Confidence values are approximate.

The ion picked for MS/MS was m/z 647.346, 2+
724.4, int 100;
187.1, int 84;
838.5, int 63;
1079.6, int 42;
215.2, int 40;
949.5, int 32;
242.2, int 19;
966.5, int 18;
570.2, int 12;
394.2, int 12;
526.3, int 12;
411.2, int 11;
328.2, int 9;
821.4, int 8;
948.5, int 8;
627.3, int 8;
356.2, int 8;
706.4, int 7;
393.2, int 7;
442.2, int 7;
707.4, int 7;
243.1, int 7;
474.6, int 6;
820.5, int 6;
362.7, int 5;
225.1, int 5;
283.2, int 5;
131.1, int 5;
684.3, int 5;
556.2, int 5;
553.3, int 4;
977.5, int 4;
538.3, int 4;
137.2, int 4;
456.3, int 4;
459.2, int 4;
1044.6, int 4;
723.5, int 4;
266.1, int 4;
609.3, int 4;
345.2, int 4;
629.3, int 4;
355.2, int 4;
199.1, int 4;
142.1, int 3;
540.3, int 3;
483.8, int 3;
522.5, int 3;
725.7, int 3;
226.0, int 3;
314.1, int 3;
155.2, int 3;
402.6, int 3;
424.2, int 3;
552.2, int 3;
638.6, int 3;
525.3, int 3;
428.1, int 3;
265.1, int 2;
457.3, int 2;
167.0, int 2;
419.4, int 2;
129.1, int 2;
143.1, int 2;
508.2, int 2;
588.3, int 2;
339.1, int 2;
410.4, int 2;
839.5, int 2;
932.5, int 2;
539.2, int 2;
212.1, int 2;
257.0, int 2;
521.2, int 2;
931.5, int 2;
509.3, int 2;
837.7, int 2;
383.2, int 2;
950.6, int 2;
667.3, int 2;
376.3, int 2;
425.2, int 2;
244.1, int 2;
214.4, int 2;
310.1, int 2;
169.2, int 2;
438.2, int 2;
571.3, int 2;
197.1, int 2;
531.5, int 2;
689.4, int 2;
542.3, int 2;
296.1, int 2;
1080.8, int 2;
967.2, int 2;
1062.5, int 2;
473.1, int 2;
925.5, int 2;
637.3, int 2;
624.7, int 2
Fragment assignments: 155.2 = y_1, 283.2 = y_2, 411.2 = y_3, 526.3 = y_4, 627.3 = y_5, 724.4 = y_6, 838.5 = y_7, 966.5 = y_8, 1079.6 = y_9, 215.2 = b_2, 328.2 = b_3, 456.3 = b_4, 570.2 = b_5, 137.2 = y_1-H2O, 266.1 = y_2-NH3, 393.2 = y_3-H2O, 394.2 = y_3-NH3, 508.2 = y_4-H2O, 609.3 = y_5-H2O, 706.4 = y_6-H2O, 820.5 = y_7-H2O, 821.4 = y_7-NH3, 948.5 = y_8-H2O, 949.5 = y_8-NH3, 197.1 = b_2-H2O, 438.2 = b_4-H2O, 552.2 = b_5-H2O, 553.3 = b_5-NH3, 187.1 = a_2, 571.3 = b_5 iso1, 839.5 = y_7 iso1, 950.6 = y_8-NH3 iso1, 1080.8 = y_9 iso1
Candidate peptides:
1) TIIQNPTDQQK(+8): confident, 99%
PTMs: a heavy SILAC label on K11; Molecular formula: C48[13C]6H92N14[15N]2O20; Monoisotopic mass: 1292.6816 Da; Matched intensity: 70%

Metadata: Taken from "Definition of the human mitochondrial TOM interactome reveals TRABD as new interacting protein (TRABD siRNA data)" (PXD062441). Sample species: Homo sapiens. Conditions of this sample: strain: HEK293 Flp-In T-REx; material: whole cell lysate; medium: SILAC DMEM high glucose with 10% dialyzed FBS; time: 72 h after siRNA transfection; silac mix: TRABD siRNA versus non-targeting siRNA. Proteolysis was carried out with trypsin. Acquisition details: instrument Orbitrap Ascend, fragmentation HCD. Expect fragment mass errors of up to 0.5 m/z.